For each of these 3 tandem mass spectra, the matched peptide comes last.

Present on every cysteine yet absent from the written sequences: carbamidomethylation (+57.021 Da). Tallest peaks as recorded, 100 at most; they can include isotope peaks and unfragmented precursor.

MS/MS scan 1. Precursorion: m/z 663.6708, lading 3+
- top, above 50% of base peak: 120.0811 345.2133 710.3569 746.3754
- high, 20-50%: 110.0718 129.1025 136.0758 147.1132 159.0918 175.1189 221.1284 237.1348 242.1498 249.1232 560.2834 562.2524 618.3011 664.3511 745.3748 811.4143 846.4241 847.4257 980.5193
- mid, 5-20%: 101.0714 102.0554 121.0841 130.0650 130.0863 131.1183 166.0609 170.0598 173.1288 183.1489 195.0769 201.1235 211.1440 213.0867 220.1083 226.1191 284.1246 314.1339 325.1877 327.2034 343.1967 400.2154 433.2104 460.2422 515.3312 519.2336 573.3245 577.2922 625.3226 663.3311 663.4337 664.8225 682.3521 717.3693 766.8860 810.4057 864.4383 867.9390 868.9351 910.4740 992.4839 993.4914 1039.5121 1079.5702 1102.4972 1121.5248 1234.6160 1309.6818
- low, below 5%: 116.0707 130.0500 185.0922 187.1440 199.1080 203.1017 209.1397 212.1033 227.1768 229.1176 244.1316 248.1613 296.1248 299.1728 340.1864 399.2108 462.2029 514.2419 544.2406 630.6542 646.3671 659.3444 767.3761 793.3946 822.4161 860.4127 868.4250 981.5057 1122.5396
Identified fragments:
175.1189: y1
519.2336: y4
618.3011: y5
717.3693: y6
864.4383: y7
992.4839: y8
1121.5248: y9
1234.6160: y10
237.1348: b2
846.4241: y7-H2O
867.9390: y14-H2O++
868.4250: y14-NH3++
209.1397: a2
101.0714: imm Q
102.0554: imm E
110.0718: imm H
120.0811: imm F
121.0841: imm F M+1
First choice: VHQFDKIEQFVVCSPR
Assignment confidence: 0.99

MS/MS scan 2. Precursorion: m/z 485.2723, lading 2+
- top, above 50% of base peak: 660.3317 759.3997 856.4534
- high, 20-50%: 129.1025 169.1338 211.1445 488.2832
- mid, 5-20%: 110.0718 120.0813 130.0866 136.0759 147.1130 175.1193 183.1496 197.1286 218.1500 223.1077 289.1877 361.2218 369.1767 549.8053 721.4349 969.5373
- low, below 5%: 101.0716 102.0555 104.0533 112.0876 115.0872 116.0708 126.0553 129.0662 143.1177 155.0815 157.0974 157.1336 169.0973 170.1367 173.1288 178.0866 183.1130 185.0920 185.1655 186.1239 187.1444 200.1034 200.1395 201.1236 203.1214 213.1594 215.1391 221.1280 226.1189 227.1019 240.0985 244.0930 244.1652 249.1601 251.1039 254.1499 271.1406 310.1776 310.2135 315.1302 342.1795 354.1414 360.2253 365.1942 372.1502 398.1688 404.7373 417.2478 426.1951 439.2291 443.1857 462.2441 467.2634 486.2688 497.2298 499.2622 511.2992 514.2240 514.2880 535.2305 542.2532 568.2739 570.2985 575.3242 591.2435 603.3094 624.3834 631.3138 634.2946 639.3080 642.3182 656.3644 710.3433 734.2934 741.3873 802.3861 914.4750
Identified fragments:
147.1130: y1
218.1500: y2
289.1877: y3
360.2253: y4
417.2478: y5
488.2832: y6
603.3094: y7
660.3317: y8
759.3997: y9
856.4534: y10
211.1445: b2
310.2135: b3
129.1025: y1-H2O
130.0866: y1-NH3
200.1395: y2-H2O
201.1236: y2-NH3
642.3182: y8-H2O
741.3873: y9-H2O
183.1496: a2
969.5373: p
101.0716: int AG-CO
129.0662: int AG
157.0974: int VG
169.1338: int PV-CO
197.1286: int PV
200.1034: int AGA
244.0930: int GDA
254.1499: int PVG
271.1406: int AGAA
315.1302: int DAGA
369.1767: int PVGD
170.1367: int PV-CO M+1
First choice: LPVGDAGAAAK
Assignment confidence: 0.99

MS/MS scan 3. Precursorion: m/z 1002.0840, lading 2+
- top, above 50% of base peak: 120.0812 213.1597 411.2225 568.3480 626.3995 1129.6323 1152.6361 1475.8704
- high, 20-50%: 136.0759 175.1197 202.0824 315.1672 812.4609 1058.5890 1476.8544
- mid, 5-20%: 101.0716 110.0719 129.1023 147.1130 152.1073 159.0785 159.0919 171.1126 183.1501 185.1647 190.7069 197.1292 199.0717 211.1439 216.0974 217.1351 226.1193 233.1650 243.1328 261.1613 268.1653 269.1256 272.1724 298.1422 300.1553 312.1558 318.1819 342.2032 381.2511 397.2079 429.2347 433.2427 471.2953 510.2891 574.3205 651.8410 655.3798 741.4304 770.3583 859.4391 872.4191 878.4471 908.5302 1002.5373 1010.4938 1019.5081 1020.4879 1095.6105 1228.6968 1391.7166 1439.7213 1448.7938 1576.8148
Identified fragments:
147.1130: y1
471.2953: y4
568.3480: y5
655.3798: y6
1095.6105: y10
1152.6361: y11
1475.8704: y14
213.1597: b2
342.2032: b3
429.2347: b4
129.1023: y1-H2O
411.2225: b4-H2O
510.2891: b5-H2O
185.1647: a2
268.1653: int LGP
381.2511: int PLLG
101.0716: imm Q
First choice: VLESVPLLGPVMLSPPVQK
Assignment confidence: 0.99

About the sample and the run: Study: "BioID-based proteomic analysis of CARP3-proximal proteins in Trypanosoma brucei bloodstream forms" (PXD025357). Species sampled: Trypanosoma brucei. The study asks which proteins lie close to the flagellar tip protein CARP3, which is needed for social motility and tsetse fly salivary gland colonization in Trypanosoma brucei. Digested with trypsin. Recorded on Q Exactive. Fragment peaks have been charge-reduced to 1+ wherever their charge could be determined.